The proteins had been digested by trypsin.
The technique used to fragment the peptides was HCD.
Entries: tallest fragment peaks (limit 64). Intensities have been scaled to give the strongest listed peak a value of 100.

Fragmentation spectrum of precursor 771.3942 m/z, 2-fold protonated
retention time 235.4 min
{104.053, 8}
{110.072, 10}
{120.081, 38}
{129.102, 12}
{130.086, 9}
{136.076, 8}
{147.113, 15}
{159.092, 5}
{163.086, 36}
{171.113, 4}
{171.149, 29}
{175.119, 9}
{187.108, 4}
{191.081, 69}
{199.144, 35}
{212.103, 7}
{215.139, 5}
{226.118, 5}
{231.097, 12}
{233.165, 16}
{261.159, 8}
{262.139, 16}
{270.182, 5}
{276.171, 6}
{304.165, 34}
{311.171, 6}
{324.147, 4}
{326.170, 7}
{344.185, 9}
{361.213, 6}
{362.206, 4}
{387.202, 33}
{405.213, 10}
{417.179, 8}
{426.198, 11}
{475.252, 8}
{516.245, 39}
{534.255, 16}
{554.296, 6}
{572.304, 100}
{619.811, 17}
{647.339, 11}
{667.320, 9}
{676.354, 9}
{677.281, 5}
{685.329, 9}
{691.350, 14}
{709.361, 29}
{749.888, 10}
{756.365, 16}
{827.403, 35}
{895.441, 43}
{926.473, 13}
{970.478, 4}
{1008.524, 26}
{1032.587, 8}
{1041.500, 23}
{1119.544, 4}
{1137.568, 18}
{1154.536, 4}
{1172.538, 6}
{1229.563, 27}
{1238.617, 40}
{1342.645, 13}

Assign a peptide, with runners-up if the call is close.
#1 (carb)-FITEIWHPNVDK (99%)

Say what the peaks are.
mz,ion
572.304,y5
191.081,b1
895.441,y7
1238.617,y10
516.245,b4-H2O
120.081,immonium F
163.086,a1
304.165,b2
387.202,b3-H2O
709.361,y6
1008.524,y8
1137.568,y9
619.811,y10++
262.139,y2
534.255,b4
147.113,y1
691.350,y6-H2O
129.102,y1-H2O
231.097,TE internal
426.198,PNVD internal
647.339,b5
110.072,immonium H
405.213,b3
130.086,y1-NH3
344.185,y3-NH3
676.354,y11++
475.252,y4
212.103,PN internal
276.171,a2
311.171,PNV internal
554.296,y5-H2O
159.092,immonium W
215.139,IT internal
970.478,b7
324.147,WH internal